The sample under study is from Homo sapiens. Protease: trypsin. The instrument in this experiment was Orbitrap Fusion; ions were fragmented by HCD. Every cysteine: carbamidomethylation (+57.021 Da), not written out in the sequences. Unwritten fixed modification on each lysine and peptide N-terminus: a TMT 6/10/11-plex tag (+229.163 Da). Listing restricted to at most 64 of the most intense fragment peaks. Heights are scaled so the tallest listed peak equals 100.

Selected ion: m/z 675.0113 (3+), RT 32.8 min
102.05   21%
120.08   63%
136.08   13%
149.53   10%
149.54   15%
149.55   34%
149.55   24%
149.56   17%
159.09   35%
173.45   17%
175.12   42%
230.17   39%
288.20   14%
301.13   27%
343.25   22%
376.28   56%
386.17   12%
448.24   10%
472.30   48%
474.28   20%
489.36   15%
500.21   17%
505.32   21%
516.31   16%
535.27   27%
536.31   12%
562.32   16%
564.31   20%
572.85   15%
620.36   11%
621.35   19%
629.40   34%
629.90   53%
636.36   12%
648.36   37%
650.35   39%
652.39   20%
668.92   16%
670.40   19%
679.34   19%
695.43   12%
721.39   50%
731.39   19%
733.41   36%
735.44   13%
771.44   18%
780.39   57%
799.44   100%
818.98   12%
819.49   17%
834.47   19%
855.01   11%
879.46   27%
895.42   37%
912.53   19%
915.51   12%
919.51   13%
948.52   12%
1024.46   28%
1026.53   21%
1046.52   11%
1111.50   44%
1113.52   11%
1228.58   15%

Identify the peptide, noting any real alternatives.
{"IEPTELSENCFWLR": 0.99}

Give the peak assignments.
y1+ +R at 175.12 | y2+ +L at 288.20 | y3+ +W at 474.28 | y4+ +F at 621.35 | y6+ +NC at 895.42 | y7+ +E at 1024.46 | y8+ +S at 1111.50 | b1+ +I at 343.25 | b2+ +E at 472.30 | b4+ +PT at 670.40 | b5+ +E at 799.44 | b6+ +L at 912.53 | b4-H2O+ at 652.39 | a5+ at 771.44 | imm E at 102.05 | imm F at 120.08 | imm W at 159.09 | whole tag at 230.17

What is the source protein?
Protein diaphanous homolog 2 (DIAPH2, O60879), residues 646 to 659.

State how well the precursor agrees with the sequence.
Expected m/z 675.0101; deviation +1.8 ppm.

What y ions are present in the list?
y1, y2, y3, y4, y6, y7 and y8.